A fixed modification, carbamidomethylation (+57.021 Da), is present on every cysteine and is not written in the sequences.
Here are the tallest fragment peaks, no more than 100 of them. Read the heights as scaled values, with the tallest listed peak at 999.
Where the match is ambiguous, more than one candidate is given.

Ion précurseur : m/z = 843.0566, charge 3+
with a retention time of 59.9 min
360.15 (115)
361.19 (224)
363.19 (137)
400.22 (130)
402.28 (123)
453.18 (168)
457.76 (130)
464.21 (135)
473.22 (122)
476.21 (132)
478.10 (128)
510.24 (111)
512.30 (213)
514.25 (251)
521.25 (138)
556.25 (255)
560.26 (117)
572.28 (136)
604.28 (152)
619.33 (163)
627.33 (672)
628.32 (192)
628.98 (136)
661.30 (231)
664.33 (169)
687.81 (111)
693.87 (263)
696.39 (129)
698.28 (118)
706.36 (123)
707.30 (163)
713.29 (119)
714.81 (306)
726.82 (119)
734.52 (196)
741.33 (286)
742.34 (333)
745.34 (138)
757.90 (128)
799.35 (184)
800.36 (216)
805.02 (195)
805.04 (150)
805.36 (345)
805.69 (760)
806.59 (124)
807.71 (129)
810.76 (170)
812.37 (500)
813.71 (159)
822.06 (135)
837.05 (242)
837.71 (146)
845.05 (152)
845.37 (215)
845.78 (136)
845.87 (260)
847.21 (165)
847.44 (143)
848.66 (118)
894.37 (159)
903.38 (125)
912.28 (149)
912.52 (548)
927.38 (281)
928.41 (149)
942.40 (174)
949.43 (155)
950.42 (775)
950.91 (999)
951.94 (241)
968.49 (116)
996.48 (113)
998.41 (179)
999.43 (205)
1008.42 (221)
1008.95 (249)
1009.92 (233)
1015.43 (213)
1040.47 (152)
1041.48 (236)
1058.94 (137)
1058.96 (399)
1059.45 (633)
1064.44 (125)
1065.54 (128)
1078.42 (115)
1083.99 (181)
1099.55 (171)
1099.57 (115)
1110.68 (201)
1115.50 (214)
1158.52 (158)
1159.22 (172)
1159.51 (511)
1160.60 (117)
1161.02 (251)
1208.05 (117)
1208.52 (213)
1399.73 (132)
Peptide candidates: {"IPSITDPNFINN[+0.9840]CLDAHNEWR": "30%", "IPSITDPNFIN[+0.9840]NCLDAHNEWR": "30%", "IPSITDPN[+0.9840]FINNCLDAHNEWR": "25%"}
Measured neutral mass: 2526.148 Da
Peak labels for the leading candidate: y2 361.19, y4 604.28, y5 741.33, y6 812.37, y7 927.38, y7++ 464.21, y8 1040.47, y13++ 845.37, y15++ 950.91, y16++ 1008.42, y17++ 1058.96, y18++ 1115.50, y20+++ 805.36, b5 512.30, b6 627.33, b19++ 1083.99, y15-NH3++ 942.40, y16-H2O++ 999.43, b7-H2O 706.36, b9-NH3 968.49, precursor-H2O+++ 837.05, internal-PSITD 514.25, y20+++ isotope 805.69, y13++ isotope 845.87, y17++ isotope 1059.45

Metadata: Digestion: trypsin. Instrument used: timsTOF Pro.